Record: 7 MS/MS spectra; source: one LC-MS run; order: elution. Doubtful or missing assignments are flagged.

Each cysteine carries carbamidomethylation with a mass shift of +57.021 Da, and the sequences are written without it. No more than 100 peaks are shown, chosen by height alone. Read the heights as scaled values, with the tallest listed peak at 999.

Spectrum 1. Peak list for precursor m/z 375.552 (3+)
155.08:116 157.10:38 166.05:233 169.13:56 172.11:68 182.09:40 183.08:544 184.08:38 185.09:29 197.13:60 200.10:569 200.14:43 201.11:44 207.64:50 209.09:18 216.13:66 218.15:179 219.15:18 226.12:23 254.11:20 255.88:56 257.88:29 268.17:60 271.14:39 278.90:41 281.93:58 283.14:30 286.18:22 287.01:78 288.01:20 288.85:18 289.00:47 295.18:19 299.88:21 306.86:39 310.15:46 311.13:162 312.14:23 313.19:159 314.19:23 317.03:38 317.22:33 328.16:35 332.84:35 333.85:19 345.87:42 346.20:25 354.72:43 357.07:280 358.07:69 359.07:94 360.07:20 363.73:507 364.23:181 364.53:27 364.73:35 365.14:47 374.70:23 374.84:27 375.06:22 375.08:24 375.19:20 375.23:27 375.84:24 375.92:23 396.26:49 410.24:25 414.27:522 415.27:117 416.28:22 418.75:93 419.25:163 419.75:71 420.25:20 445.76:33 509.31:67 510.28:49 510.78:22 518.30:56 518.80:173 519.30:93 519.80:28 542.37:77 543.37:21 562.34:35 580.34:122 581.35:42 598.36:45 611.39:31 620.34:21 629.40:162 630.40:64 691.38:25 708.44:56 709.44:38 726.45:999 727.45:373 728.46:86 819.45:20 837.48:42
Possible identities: unknown

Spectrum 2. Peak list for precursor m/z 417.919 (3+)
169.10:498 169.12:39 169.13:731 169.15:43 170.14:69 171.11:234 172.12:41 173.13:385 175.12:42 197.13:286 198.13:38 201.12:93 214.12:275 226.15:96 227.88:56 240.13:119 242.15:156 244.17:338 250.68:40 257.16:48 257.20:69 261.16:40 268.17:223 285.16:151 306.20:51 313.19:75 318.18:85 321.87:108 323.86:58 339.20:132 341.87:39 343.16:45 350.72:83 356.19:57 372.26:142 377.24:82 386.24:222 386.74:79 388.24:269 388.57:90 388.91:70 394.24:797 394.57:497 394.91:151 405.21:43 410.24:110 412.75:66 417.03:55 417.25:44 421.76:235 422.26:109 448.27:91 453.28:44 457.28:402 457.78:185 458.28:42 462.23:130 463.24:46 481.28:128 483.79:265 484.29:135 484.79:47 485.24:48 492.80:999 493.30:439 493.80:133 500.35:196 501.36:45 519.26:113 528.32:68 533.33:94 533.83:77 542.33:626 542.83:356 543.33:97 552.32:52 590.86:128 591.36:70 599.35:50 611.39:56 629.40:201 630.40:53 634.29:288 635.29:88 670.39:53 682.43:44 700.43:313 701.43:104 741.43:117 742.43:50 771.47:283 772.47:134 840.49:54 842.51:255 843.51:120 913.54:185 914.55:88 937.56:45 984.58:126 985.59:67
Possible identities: not identified

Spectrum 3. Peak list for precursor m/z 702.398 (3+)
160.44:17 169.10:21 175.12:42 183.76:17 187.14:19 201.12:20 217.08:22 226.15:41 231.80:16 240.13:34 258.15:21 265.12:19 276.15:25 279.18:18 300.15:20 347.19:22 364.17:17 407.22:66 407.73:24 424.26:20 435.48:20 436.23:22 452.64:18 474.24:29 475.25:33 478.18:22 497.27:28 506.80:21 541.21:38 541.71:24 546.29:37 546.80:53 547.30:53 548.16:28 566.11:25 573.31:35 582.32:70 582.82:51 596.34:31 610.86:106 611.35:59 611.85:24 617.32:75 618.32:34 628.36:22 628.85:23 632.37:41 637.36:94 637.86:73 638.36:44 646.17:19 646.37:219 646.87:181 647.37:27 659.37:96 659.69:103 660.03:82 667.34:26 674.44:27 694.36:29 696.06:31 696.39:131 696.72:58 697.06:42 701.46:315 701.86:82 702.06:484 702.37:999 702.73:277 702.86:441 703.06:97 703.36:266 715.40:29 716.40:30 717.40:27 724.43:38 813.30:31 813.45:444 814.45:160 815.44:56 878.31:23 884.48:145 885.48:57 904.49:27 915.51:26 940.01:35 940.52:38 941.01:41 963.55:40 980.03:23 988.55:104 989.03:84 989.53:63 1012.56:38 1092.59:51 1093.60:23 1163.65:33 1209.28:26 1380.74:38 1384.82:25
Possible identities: {"KPAEK[Carbamyl]KPAAEKAPVAAGAAEK": "tentative", "KPAEKK[Carbamyl]PAAEKAPVAAGAAEK": "doubtful"}
Same sequence; the site is what is uncertain.
Fragment assignments under the best match: 169.10 is internal PA; 226.15 is b2+; 240.13 is internal PAA; 258.15 is y2-H2O+; 276.15 is y2+; 279.18 is b3-H2O+; 347.19 is y3+; 407.22 is y9++; 407.73 is y9++ isotope; 475.25 is y5+; 497.27 is internal PAAEK; 506.80 is y11++; 546.29 is y6+; 611.35 is b11++; 611.85 is b11++ isotope; 617.32 is y7+; 618.32 is y7+ isotope; 659.69 is y20+++; 660.03 is y20+++ isotope; 696.39 is parent-H2O+++; 696.72 is parent-H2O+++ isotope; 697.06 is parent-H2O+++ 2nd isotope; 716.40 is y8+; 717.40 is y8+ isotope; 813.45 is y9+; 814.45 is y9+ isotope; 815.44 is y9+ 2nd isotope; 884.48 is y10+; 885.48 is y10+ isotope; 915.51 is b19++; 980.03 is b20++; 989.03 is y20++; 989.53 is y20++ isotope; 1012.56 is y11+; 1380.74 is y15+

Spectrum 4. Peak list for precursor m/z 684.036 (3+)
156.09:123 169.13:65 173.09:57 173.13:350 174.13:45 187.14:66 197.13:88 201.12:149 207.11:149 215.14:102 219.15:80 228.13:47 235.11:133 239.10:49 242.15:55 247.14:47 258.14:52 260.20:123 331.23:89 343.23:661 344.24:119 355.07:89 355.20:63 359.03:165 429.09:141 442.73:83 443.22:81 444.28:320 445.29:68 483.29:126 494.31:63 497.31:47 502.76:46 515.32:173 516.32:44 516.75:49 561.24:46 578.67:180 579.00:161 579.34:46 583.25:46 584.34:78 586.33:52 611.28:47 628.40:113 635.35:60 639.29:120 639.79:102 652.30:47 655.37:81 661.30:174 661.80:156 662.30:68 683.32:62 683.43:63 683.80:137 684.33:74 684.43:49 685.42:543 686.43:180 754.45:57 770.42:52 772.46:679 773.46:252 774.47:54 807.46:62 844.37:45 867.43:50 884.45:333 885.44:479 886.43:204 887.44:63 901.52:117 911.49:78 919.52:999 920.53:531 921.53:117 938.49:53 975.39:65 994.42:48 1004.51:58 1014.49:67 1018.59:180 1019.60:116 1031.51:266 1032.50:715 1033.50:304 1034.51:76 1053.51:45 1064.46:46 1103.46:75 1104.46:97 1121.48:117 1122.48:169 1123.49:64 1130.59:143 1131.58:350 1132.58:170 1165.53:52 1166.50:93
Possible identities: {"KPSAVTAN[Deamidated]DFVFSGLATPVK": "tentative", "KPSAVTANDFVFSGLATPVK isolated at M+1": "tentative"}
A deamidated peptide is hard to tell from a heavier isotope of the unmodified one.
Fragment assignments under the best match: 169.13 is internal PV-CO; 173.09 is internal TA; 173.13 is internal VT-CO; 174.13 is internal VT-CO isotope; 197.13 is internal PV; 201.12 is internal VT; 207.11 is internal FS-CO; 219.15 is internal FV-CO; 235.11 is internal FS; 242.15 is b5++; 247.14 is internal FV; 258.14 is internal SAV; 343.23 is y3+; 344.24 is y3+ isotope; 355.20 is internal PSAV; 444.28 is y4+; 445.29 is y4+ isotope; 483.29 is b5+; 497.31 is y5-H2O+; 515.32 is y5+; 516.32 is y5+ isotope; 516.75 is b10++; 584.34 is b6+; 628.40 is y6+; 655.37 is b7+; 754.45 is y8-H2O+; 772.46 is y8+; 773.46 is y8+ isotope; 774.47 is y8+ 2nd isotope; 867.43 is b9-H2O+; 885.44 is b9+; 886.43 is b9+ isotope; 887.44 is b9+ 2nd isotope; 901.52 is y9-H2O+; 919.52 is y9+; 920.53 is y9+ isotope; 921.53 is y9+ 2nd isotope; 1004.51 is a10+; 1014.49 is b10-H2O+; 1018.59 is y10+; 1019.60 is y10+ isotope; 1032.50 is b10+; 1033.50 is b10+ isotope; 1034.51 is b10+ 2nd isotope; 1131.58 is b11+; 1132.58 is b11+ isotope

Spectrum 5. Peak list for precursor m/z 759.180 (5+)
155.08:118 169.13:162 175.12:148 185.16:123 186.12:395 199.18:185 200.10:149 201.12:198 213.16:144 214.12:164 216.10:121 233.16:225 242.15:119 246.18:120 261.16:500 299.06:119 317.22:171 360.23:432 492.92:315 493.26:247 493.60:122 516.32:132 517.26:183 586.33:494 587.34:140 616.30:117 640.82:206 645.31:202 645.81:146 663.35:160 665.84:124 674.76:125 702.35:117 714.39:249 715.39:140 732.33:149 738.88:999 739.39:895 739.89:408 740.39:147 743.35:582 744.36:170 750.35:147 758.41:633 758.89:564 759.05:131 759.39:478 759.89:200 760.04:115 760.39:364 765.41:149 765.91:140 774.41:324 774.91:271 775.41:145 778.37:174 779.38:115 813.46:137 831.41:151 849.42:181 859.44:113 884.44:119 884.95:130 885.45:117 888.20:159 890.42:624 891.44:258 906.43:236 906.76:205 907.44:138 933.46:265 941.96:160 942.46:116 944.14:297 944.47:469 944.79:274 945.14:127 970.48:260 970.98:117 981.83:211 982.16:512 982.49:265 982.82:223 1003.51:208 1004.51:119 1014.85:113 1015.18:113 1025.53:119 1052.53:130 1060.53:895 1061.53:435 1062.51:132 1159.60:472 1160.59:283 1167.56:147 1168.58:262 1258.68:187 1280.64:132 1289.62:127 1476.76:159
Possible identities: {"GAASFTSQVIIMNHPGQIGN[Deamidated]GYAPVLDCHTSHIAVK": "confident"}
Formula: C166H259N47O51S2
Fragment assignments: 200.10 is b3+; 246.18 is y2+; 317.22 is y3+; 492.92 is y13+++; 493.26 is y13+++ isotope; 493.60 is y13+++ 2nd isotope; 640.82 is y11++; 732.33 is b8-H2O+; 738.88 is y13++; 739.39 is y13++ isotope; 739.89 is y13++ 2nd isotope; 740.39 is y13++ 3rd isotope; 750.35 is b8+; 765.41 is y14-H2O++; 765.91 is y14-H2O++ isotope; 774.41 is y14++; 774.91 is y14++ isotope; 775.41 is y14++ 2nd isotope; 831.41 is b9-H2O+; 849.42 is b9+; 884.44 is y16++; 884.95 is y16++ isotope; 885.45 is y16++ 2nd isotope; 906.43 is y25+++; 906.76 is y25+++ isotope; 933.46 is y17-NH3++; 941.96 is y17++; 942.46 is y17++ isotope; 944.14 is y26+++; 944.47 is y26+++ isotope; 970.48 is y18++; 970.98 is y18++ isotope; 981.83 is y27+++; 982.16 is y27+++ isotope; 982.49 is y27+++ 2nd isotope; 982.82 is y27+++ 3rd isotope; 1014.85 is y28+++; 1015.18 is y28+++ isotope; 1052.53 is y9+; 1167.56 is y10+; 1280.64 is y11+; 1476.76 is y13+

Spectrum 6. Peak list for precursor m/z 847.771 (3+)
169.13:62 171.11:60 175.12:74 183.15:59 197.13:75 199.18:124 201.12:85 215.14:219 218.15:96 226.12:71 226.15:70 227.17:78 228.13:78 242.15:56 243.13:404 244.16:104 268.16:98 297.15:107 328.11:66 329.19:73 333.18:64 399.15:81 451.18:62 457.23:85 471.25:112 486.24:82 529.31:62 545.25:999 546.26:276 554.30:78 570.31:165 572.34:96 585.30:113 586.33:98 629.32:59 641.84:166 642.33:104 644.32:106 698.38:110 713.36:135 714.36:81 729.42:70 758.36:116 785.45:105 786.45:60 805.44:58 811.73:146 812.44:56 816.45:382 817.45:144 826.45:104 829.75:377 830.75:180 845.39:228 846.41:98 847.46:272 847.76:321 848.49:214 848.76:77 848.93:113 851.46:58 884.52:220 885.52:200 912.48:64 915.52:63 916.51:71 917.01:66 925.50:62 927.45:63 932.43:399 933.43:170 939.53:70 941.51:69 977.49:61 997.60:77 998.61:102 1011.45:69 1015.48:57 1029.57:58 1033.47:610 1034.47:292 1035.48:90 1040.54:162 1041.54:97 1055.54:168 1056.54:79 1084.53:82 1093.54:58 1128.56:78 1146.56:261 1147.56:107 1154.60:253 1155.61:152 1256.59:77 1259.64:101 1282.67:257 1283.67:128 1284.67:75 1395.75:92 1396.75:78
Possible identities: no reliable match

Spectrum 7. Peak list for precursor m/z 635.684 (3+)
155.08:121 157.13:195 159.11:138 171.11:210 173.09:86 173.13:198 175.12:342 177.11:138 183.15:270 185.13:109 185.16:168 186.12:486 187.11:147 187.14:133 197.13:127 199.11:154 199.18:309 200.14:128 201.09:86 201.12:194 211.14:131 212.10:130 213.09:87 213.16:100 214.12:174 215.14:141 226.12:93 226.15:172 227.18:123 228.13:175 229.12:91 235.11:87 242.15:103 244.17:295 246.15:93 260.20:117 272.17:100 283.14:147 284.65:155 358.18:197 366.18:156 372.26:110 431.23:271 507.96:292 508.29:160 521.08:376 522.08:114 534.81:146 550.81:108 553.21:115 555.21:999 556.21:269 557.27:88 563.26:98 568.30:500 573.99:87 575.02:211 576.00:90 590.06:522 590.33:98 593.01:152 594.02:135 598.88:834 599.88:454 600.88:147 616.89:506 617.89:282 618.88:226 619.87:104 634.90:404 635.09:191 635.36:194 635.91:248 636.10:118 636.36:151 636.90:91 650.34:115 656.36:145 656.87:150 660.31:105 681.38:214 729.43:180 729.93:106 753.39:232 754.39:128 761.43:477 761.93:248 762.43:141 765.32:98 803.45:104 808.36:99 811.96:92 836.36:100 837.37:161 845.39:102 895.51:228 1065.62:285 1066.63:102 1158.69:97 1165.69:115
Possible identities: {"AGGPTPLM[Oxidation]VGLTLIHGAGAR": "confident"}
Formula: C83H141N25O24S
Fragment assignments: 175.12 is y1+; 246.15 is y2+; 283.14 is b4+; 284.65 is y6++; 366.18 is b5-H2O+; 431.23 is y5+; 568.30 is y6+; 656.36 is y13++; 656.87 is y13++ isotope; 681.38 is y7+; 729.43 is y15-CH4SO++; 729.93 is y15-CH4SO++ isotope; 761.43 is y15++; 761.93 is y15++ isotope; 762.43 is y15++ 2nd isotope; 811.96 is y16++; 895.51 is y9+; 1065.62 is y11+; 1066.63 is y11+ isotope

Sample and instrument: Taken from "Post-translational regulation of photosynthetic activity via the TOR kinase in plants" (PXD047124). Organism(s): Nicotiana benthamiana. Agroinfiltrated leaves; biotin-labelled proteins enriched on streptavidin beads, or GFP-fusions immunoprecipitated with anti-GFP nanobody beads; on-bead or S-trap trypsin digestion; C18 nanoLC, Q Exactive Plus positive mode, top-10 DDA. Recorded for this sample: material: leaf; treatment: AZD-8055 (TOR inhibitor); dose: 10 µM. The proteins underwent trypsin digestion. Dissociation method: HCD.